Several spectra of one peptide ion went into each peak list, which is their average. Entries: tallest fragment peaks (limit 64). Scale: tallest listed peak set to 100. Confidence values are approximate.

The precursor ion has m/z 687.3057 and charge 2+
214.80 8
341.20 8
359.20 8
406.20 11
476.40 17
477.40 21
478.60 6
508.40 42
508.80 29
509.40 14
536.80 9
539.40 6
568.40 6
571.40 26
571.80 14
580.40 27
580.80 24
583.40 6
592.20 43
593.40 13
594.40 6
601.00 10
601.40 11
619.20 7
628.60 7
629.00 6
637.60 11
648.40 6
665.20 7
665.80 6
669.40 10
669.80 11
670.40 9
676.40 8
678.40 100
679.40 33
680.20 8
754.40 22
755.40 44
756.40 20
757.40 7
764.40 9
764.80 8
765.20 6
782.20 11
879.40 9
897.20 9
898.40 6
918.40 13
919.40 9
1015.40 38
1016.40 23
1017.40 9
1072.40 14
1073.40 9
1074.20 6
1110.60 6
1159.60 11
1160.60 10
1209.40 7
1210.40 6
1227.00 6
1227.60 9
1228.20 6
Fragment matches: b4-H2O = 341.20 | b4 = 359.20 | y3 = 406.20 | y4 = 477.40 | y8++ = 508.40 | y9++ = 536.80 | y10-H2O++ = 571.40 | y10++ = 580.40 | y5 = 592.20 | b6-H2O = 601.40 | b6 = 619.20 | parent-H2O++ = 678.40 | y6 = 755.40 | y6 13C = 756.40 | b7-H2O = 764.40 | b7 = 782.20 | b8-H2O = 879.40 | b8 = 897.20 | y7 = 918.40 | y7 13C = 919.40 | y8 = 1015.40 | y8 13C = 1016.40 | y9 = 1072.40 | y9 13C = 1073.40 | b10-H2O = 1110.60 | y10 = 1159.60 | y10 13C = 1160.60 | b11-H2O = 1209.40 | b11-H2O 13C = 1210.40 | b11 = 1227.60
What it could be:
- VDSGPYYDAC(+57.02)VK | secure, 99%
PTMs: carbamidomethylation on C10
Chemical formula: C60H88N14O21S

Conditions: The sample originates from Danio rerio. Ion dissociation was performed by CID. MS2 resolution: low (0.5 m/z tolerance).